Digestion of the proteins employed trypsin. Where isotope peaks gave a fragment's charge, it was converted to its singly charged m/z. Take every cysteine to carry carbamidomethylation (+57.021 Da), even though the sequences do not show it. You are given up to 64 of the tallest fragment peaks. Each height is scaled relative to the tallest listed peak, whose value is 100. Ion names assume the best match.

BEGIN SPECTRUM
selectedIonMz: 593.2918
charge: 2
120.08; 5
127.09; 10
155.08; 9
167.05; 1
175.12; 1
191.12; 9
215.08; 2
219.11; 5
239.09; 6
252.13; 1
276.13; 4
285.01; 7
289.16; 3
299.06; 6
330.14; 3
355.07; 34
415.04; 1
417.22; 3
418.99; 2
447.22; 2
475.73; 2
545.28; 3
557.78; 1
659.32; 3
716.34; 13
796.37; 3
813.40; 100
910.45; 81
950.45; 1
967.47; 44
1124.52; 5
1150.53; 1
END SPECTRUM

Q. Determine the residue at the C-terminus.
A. Arginine, written R.

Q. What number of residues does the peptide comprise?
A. Peptide length = 12 residues.

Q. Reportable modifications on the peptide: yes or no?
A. No, none.

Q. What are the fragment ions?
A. y1 (175.12), y3 (289.16), y4 (417.22), y5 (545.28), y6 (659.32), y7 (716.34), y8 (813.40), y9 (910.45), y10 (967.47), y11++ (557.78), b2 (219.11), b3 (276.13), y8-NH3 (796.37), y9-NH3++ (447.22), y10-NH3 (950.45), y10-NH3++ (475.73), a2 (191.12), int(GP-CO) (127.09), int(GP) (155.08), int(GPP) (252.13), imm(F) (120.08)

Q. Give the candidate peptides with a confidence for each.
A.
1. AFGPPGNQQGGR, high, 99%

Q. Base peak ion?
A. Ion: y8. m/z: 813.40. Corresponds to the last 8 residues (PGNQQGGR), charge 1+.

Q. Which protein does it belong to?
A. Nucleolar protein 12-like (LOC113494859, A0A7E5VLF4, Trichoplusia ni), residues 653 to 664.

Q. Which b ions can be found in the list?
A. b2 and b3.